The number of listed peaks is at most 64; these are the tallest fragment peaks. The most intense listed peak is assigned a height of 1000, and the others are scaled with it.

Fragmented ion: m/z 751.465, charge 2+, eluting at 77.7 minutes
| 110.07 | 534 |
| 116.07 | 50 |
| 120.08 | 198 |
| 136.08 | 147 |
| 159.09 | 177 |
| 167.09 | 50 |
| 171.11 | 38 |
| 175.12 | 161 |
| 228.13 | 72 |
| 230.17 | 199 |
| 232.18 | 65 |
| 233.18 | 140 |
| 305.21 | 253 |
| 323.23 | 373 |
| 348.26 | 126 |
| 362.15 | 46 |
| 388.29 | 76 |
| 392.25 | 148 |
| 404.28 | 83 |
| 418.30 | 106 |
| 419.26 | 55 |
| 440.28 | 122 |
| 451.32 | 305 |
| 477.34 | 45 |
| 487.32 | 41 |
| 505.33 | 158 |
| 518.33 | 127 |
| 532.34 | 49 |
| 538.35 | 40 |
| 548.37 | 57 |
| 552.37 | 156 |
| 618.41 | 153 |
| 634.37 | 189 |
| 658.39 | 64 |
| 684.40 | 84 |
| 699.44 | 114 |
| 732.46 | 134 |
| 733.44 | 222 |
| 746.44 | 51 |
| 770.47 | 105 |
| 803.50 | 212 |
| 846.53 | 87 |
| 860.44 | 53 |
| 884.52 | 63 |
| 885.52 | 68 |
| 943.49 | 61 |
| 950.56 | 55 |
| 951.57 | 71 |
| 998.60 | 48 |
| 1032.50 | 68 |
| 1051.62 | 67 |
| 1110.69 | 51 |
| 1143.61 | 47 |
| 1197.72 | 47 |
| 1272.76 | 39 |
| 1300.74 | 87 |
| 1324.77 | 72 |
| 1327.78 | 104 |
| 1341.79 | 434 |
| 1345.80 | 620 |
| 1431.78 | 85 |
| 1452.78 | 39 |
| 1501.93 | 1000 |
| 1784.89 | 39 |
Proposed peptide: [TMTpro]-SLLNAFTK[TMTpro] [0.99]
Modifications: a TMTpro tag on the N-terminus and a TMTpro tag on K8; Elemental formula: C57[13C]14H118N12[15N]4O18; Calculated mass: 1500.9161 Da; Intensity explained: 38%; Cleavages seen: 7 of 7; From protein: SH3 and multiple ankyrin repeat domains protein 2 (Shank2, Q9QX74); Measured neutral mass: 1500.915 Da; Order not shown by the fragments: none
Ion assignments:
| 110.07 | 534 | [none]
| 116.07 | 50 | [none]
| 120.08 | 198 | [immonium F]
| 136.08 | 147 | [none]
| 159.09 | 177 | [none]
| 167.09 | 50 | [none]
| 171.11 | 38 | [none]
| 175.12 | 161 | [none]
| 228.13 | 72 | [none]
| 230.17 | 199 | [none]
| 232.18 | 65 | [none]
| 233.18 | 140 | [none]
| 305.21 | 253 | [whole tag]
| 323.23 | 373 | [none]
| 348.26 | 126 | [none]
| 362.15 | 46 | [none]
| 388.29 | 76 | [none]
| 392.25 | 148 | [b1]
| 404.28 | 83 | [none]
| 418.30 | 106 | [none]
| 419.26 | 55 | [none]
| 440.28 | 122 | [none]
| 451.32 | 305 | [y1]
| 477.34 | 45 | [a2]
| 487.32 | 41 | [b2-H2O]
| 505.33 | 158 | [b2]
| 518.33 | 127 | [none]
| 532.34 | 49 | [none]
| 538.35 | 40 | [none]
| 548.37 | 57 | [none]
| 552.37 | 156 | [y2]
| 618.41 | 153 | [b3]
| 634.37 | 189 | [none]
| 658.39 | 64 | [none]
| 684.40 | 84 | [none]
| 699.44 | 114 | [y3]
| 732.46 | 134 | [b4]
| 733.44 | 222 | [none]
| 746.44 | 51 | [none]
| 770.47 | 105 | [y4]
| 803.50 | 212 | [b5]
| 846.53 | 87 | [none]
| 860.44 | 53 | [none]
| 884.52 | 63 | [y5]
| 885.52 | 68 | [y5 13C]
| 943.49 | 61 | [none]
| 950.56 | 55 | [b6]
| 951.57 | 71 | [none]
| 998.60 | 48 | [none]
| 1032.50 | 68 | [none]
| 1051.62 | 67 | [b7]
| 1110.69 | 51 | [y7]
| 1143.61 | 47 | [none]
| 1197.72 | 47 | [none]
| 1272.76 | 39 | [none]
| 1300.74 | 87 | [none]
| 1324.77 | 72 | [none]
| 1327.78 | 104 | [none]
| 1341.79 | 434 | [none]
| 1345.80 | 620 | [none]
| 1431.78 | 85 | [none]
| 1452.78 | 39 | [none]
| 1501.93 | 1000 | [parent]
| 1784.89 | 39 | [none]

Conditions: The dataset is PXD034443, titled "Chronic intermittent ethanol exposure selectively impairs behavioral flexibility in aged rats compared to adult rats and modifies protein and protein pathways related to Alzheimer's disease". The sample comes from Rattus norvegicus. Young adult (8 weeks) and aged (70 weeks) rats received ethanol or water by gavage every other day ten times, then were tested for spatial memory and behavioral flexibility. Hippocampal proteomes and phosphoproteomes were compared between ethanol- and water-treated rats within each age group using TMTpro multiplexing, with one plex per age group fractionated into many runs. Sample details: material: hippocampus; time: aged (70 weeks old at start); tmt mix: ethanol gavage and water gavage rats; fraction: 24. Enzyme used for proteolysis: trypsin. The instrument used was Q Exactive HF.